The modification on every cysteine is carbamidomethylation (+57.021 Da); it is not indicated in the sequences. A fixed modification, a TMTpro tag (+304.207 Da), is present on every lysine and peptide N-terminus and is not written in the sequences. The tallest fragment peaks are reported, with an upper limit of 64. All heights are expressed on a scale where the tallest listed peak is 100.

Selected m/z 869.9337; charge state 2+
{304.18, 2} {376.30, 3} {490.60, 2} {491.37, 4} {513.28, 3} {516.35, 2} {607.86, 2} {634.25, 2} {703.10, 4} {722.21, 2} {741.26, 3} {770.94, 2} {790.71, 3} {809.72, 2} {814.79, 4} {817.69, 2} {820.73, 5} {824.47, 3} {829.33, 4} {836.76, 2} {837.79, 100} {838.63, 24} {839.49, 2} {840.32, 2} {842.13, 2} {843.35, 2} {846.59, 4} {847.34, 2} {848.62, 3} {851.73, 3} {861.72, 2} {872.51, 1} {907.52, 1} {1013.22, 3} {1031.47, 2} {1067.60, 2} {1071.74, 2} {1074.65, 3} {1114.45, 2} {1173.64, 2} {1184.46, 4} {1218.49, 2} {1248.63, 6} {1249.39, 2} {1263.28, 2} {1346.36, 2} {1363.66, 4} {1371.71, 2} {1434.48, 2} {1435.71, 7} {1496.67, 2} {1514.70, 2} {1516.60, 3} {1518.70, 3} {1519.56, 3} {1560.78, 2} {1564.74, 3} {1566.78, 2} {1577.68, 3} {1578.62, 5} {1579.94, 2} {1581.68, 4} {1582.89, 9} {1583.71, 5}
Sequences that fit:
- ADIVENQVM[Oxidation]DT[Formyl]R, 40%
- other, 60%
Neutral mass: 1737.853 Da
Annotation:
y2 304.18
y10 1248.63
y11 1363.66
b1 376.30
b2 491.37
b7 1074.65
b8 1173.64
b10 1435.71
b11 1564.74

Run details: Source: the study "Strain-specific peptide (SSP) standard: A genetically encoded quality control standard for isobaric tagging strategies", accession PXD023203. Sample origin: Mus musculus. Recorded for this sample: material: liver; mixed channels: liver from 8 mouse strains (129S1/SvImJ, A/J, C57BL/6J, CAST/EiJ, NOD/ShiLtJ, NZO/HlLtJ, PWK/PhJ, WSB/EiJ). The digestion used trypsin. Measured on Orbitrap Eclipse (CID). The fragment scans are low resolution (about ±0.5 m/z).